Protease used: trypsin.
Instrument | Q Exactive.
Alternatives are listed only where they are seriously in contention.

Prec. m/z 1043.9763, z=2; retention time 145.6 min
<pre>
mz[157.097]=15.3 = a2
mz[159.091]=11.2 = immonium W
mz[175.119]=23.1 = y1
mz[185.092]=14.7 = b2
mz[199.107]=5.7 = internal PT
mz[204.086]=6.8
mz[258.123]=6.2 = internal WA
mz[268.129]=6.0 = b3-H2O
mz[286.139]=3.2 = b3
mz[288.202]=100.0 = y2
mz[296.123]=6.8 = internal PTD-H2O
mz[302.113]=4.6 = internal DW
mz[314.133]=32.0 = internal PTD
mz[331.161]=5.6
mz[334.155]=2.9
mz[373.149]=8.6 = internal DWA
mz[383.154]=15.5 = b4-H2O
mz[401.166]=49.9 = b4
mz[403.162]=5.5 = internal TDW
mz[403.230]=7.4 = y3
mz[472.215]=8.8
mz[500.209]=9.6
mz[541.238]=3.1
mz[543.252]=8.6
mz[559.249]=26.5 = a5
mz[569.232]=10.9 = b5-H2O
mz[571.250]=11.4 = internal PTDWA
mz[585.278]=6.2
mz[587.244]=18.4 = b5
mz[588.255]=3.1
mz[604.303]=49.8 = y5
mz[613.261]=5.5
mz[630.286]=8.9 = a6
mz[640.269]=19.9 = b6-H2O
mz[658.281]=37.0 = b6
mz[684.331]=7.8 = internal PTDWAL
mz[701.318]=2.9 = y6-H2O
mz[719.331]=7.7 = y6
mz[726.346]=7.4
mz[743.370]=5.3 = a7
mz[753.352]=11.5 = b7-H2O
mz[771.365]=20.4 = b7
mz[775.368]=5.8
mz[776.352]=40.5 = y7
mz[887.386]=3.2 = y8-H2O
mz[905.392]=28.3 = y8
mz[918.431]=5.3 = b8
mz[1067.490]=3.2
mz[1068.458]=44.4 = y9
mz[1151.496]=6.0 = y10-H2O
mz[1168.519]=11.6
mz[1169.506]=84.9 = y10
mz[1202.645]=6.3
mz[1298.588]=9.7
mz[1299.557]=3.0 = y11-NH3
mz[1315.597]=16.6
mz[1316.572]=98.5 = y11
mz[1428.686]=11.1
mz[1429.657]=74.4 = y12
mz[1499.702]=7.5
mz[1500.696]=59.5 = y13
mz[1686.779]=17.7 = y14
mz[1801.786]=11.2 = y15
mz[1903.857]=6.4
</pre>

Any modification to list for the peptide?
Yes, record deamidation on N13.

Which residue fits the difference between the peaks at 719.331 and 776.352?
Spacing 57.021 -> glycine (G), residue mass 57.021.

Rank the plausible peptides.
SPTDWALFTYEGN[Deamidated]SNDIR
Reliability: almost certain, 98%

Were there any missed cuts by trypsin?
None present.

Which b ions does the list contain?
b2, b3, b4, b5, b6, b7 and b8.

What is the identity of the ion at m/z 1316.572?
The peak at m/z 1316.572 comes from y11, that is, the last 11 residues (FTYEGNSNDIR), charge 1+.

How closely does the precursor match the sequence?
The calculated m/z comes out at 1043.9713, for an error of +4.8 ppm.